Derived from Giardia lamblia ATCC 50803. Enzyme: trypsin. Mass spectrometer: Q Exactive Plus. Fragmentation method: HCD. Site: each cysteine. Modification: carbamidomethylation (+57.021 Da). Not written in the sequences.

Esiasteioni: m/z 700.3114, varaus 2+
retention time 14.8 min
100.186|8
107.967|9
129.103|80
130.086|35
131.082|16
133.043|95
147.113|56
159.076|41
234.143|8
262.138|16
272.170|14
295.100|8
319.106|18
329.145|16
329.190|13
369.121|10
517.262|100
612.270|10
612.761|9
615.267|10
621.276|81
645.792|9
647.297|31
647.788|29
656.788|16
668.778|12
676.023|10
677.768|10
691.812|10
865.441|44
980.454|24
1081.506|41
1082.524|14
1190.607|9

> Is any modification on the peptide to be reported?
Negative.

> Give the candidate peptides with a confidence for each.
SACTDGYKPSADK
Confidence: high

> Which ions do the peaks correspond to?
147.11: y_1 | 262.14: y_2 | 517.26: y_5 | 865.44: y_8 | 980.45: y_9 | 1081.51: y_10 | 621.28: y_11^2+ | 656.79: y_12^2+ | 159.08: b_2 | 319.11: b_3 | 129.10: y_1-H2O | 130.09: y_1-NH3 | 612.27: y_11-H2O^2+ | 612.76: y_11-NH3^2+ | 647.79: y_12-H2O^2+ | 131.08: a_2 | 133.04: imm(C(cam))

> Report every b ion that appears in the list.
b2 and b3.